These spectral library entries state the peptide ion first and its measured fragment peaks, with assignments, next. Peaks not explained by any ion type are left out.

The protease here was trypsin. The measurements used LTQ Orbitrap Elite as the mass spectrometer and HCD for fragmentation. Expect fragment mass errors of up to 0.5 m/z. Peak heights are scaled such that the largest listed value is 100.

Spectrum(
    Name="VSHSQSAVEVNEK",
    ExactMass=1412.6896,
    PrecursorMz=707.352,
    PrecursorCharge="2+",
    mz=[129.05, 147.13, 159.03, 258.12, 276.17, 306.16, 324.21, 373.23, 390.19, 391.23, 393.26, 411.32, 489.32, 511.35, 521.32, 539.24, 605.59, 614.50, 618.36, 626.40, 648.83, 657.93, 680.29, 697.42, 698.61, 717.39, 788.48, 796.39, 875.53, 907.52, 925.47, 926.50, 986.60, 1003.61, 1004.55, 1006.60, 1024.66, 1025.67, 1072.62, 1090.60, 1091.56, 1267.63],
    intensity=[15, 19, 8, 16, 21, 24, 38, 18, 39, 7, 8, 15, 37, 6, 6, 12, 42, 100, 20, 7, 14, 46, 9, 13, 56, 12, 13, 17, 29, 10, 27, 8, 11, 21, 8, 7, 21, 8, 6, 56, 32, 6],
    assignment=["y1-H2O", "y1", "a2", "y2-H2O", "y2", "b3-H2O", "b3", "y3-NH3", "y3", "y3 isotope", "b4-H2O", "b4", "y4", "a5", "b5-H2O", "b5", "y11-H2O^2", "y11^2", "y5", "b6", "y12-H2O^2", "y12^2", "b7-NH3", "b7", "precursor-H2O^2", "y6", "y7", "b8", "y8", "b9-H2O", "b9", "b9 isotope", "y9-NH3", "y9", "y9 isotope", "b10-H2O", "b10", "b10 isotope", "y10-H2O", "y10", "y10 isotope", "b12"]
)
Confidence: 99%

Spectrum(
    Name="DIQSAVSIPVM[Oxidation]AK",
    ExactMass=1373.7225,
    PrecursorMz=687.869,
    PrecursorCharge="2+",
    mz=[129.10, 147.11, 201.20, 229.16, 339.20, 357.15, 358.16, 365.21, 426.25, 444.21, 497.27, 543.38, 561.37, 562.32, 564.95, 674.46, 678.71, 761.42, 762.42, 796.54, 843.45, 860.55, 861.52, 931.54, 1018.63, 1019.64],
    intensity=[7, 5, 58, 19, 5, 27, 7, 12, 18, 8, 59, 7, 100, 22, 16, 14, 8, 46, 17, 13, 6, 35, 10, 12, 25, 9],
    assignment=["y1-H2O", "y1", "a2", "b2", "b3-H2O", "b3", "b3 isotope", "y3", "b4-H2O", "b4", "b5-H2O", "y5-H2O", "y5", "y5 isotope", "y11-H2O^2", "y6", "precursor-H2O^2", "y7", "y7 isotope", "b8-H2O", "y8-NH3", "y8", "y8 isotope", "y9", "y10", "y10 isotope"]
)
Confidence: 99%

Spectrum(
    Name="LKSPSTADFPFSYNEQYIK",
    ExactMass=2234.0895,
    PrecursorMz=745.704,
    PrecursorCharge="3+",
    mz=[242.18, 260.22, 426.32, 474.38, 522.74, 551.40, 636.05, 645.03, 680.39, 718.65, 783.46, 794.44, 800.51, 801.48, 929.50, 947.56, 957.53, 958.55, 1044.57, 1191.67, 1288.75, 1289.70],
    intensity=[19, 13, 17, 14, 17, 13, 16, 100, 16, 20, 12, 28, 42, 15, 12, 46, 31, 23, 83, 50, 44, 41],
    assignment=["b2 or y2-H2O", "y2", "b4", "b9^2", "b10^2 or y8^2", "y4", "y10-H2O^2", "y10^2", "y5", "y11^2", "b8-NH3", "y6", "b8", "b8 isotope", "b9-H2O", "b9", "y7", "y7 isotope", "y8 or b10", "y9 or b11", "y10", "y10 isotope"]
)
Confidence: 99%

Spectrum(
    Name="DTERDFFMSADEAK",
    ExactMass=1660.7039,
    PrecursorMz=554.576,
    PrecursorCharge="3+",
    mz=[147.10, 189.08, 201.13, 218.12, 310.83, 329.18, 347.23, 376.20, 382.87, 447.36, 456.03, 462.31, 474.24, 533.24, 534.20, 617.29, 620.33, 621.32, 649.35, 723.51, 733.37, 751.37, 752.38, 764.35, 765.28, 898.46, 911.43, 912.43, 1042.51],
    intensity=[7, 8, 9, 19, 6, 8, 8, 8, 6, 6, 8, 20, 7, 24, 10, 17, 100, 27, 8, 20, 7, 53, 17, 57, 26, 6, 79, 44, 10],
    assignment=["y1", "a2", "y2-NH3", "y2", "y6^2", "y3-H2O", "y3", "y7^2", "b6^2", "b7-H2O^2", "b7^2", "y4", "a4", "y5", "y5 isotope", "b5", "y6", "y6 isotope", "b11-H2O^2", "y12^2", "y7-H2O", "y7", "y7 isotope", "b6", "b6 isotope", "y8", "b7", "b7 isotope", "b8"]
)
Confidence: 99%